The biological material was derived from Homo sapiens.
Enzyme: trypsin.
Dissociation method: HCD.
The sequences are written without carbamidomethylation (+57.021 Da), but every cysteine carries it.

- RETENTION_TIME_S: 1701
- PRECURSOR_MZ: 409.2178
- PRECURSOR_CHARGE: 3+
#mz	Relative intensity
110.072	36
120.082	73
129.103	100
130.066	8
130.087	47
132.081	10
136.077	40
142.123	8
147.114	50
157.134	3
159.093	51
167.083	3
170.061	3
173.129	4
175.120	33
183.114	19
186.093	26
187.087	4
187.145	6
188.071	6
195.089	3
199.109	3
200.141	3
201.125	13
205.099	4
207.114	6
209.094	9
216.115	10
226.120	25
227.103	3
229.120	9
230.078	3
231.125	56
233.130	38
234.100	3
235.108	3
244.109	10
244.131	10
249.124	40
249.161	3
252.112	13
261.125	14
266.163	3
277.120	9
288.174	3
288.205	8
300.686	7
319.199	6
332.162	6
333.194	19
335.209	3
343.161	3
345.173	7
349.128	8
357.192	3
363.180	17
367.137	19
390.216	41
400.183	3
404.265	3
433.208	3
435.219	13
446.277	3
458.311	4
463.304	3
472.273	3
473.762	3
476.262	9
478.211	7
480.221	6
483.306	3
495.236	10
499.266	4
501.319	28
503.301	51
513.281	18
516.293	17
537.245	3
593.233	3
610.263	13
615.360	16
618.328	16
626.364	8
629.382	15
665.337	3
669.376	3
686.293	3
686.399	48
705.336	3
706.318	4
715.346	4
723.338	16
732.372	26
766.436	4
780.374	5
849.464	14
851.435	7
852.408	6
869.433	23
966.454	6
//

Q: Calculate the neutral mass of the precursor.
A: 1224.632 Da, the result of (m/z minus 1.00728) times 3.

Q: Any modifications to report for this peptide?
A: No modifications to list.

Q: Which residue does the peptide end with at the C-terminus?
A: Lysine, symbol K.

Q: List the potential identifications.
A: {"LDKHNDLGWK": "99%"}

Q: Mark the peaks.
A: y1 at 147.11, y2 at 333.19, y3 at 390.22, y4 at 503.30, y5 at 618.33, y6 at 732.37, y7 at 869.43, y7++ at 435.22, y8++ at 499.27, b2 at 229.12, y1-H2O at 129.10, y1-NH3 at 130.09, y6-NH3 at 715.35, y7-NH3 at 852.41, b4-H2O at 476.26, b6-H2O at 705.34, b6-NH3 at 706.32, a2 at 201.13, NDL internal at 343.16, LGW internal at 357.19, HND internal at 367.14, NDLG internal at 400.18, HNDL internal at 480.22, DKHN internal at 495.24, imm(H) at 110.07, imm(W) at 159.09

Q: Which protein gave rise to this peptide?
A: TBC1 domain family member 14 (TBC1D14, Q9P2M4), residues 252 to 261.